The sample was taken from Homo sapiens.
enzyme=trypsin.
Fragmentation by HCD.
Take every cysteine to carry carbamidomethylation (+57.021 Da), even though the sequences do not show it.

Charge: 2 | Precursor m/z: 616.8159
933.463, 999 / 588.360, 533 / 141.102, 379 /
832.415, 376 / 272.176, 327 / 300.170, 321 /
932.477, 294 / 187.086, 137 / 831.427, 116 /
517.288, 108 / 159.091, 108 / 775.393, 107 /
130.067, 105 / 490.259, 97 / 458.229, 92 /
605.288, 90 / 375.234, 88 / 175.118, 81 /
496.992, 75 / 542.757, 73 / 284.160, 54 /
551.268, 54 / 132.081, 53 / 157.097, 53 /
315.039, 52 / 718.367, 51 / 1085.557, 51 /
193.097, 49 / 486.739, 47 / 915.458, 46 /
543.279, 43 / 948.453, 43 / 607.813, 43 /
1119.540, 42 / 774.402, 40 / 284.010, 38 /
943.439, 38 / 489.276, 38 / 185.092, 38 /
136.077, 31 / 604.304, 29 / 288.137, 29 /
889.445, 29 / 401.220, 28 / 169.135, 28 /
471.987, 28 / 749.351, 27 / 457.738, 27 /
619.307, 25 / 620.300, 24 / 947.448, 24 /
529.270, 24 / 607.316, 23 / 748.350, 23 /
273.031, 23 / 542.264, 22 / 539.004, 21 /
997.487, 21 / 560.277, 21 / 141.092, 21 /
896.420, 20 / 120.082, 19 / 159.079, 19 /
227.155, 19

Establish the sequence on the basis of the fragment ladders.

The precursor, m/z 616.8159 with charge state 2+, has neutral mass 1231.617 Da.

y ions: C-terminus first, starting mass water plus a proton (19.018):
y1 175.118: +156.100 = R
y3 375.234: +200.116 = possibly L/I + S, or T + V
y4 490.259: +115.025 = possibly D
y5 605.288: +115.029 = D
y6 718.367: +113.079 = L/I
y7 775.393: +57.026 = G
y8 832.415: +57.022 = G
y9 933.463: +101.048 = T
y10 1119.540: +186.077 = W
MH+ minus the last y ion: 113.08 = L/I

b ions, from the N-terminus, starting at a proton (1.007):
b2 300.170: +299.163 = possibly L/I + W
b3 401.220: +101.050 = T

What the steps support is LWTGGLD[115.025 Da][200.116 Da]R; they leave the rest open. Each L may be isoleucine.

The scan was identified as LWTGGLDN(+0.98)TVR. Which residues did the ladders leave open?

- N(+0.98): calculated 115.027, observed 115.025
- TV: calculated 200.116, observed 200.116
Total: 1231.620 Da calculated, 1231.617 Da from the precursor.

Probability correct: 99%
Peak assignments: 159.09 [immonium W], 175.12 [y1], 272.18 [a2], 300.17 [b2], 375.23 [y3], 401.22 [b3], 458.23 [y9-18^2], 490.26 [y4], 551.27 [y10-18^2], 560.28 [y10^2], 605.29 [y5], 607.81 [prec-18^2], 718.37 [y6], 775.39 [y7], 832.42 [y8], 915.46 [y9-18], 933.46 [y9], 1119.54 [y10]